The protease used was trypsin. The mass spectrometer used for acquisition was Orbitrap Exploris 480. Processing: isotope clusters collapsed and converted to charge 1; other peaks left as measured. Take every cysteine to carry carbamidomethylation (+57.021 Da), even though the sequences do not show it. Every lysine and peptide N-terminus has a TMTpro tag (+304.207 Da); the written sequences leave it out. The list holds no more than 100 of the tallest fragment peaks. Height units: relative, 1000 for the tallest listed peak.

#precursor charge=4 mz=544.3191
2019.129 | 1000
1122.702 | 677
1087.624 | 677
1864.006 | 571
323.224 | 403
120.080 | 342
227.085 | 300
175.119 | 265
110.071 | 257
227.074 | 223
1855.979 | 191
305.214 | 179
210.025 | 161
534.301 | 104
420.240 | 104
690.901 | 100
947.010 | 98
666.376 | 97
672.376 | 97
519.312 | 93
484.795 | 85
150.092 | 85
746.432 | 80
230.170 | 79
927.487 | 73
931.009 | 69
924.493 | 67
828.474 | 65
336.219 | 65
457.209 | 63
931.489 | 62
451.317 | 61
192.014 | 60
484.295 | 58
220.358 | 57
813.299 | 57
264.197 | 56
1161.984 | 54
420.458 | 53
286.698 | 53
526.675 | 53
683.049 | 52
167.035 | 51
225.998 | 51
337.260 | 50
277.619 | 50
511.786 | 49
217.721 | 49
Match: DVFLGTDKRPYVR
Assignment confidence: 0.99
Competing matches: none close
Chemical formula: C87[13C]14H162N22[15N]4O26
Calculated mass: 2173.2505 Da
Error: -1.5 ppm
Share of listed intensity explained: 35%
Bond coverage: 6 of 12
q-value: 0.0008
Precursor neutral mass: 2173.247 Da
Order not shown by the fragments: L4-D7, K8-R9, P10-V12
Fragment annotation: 120.08 = F immonium, 175.12 = y1, 305.21 = whole tag, 420.24 = b1, 519.31 = b2, 534.30 = y4, 666.38 = b3, 746.43 = y10-NH3^2+, 828.47 = y11^2+, 1087.62 = precursor^2+, 1122.70 = y6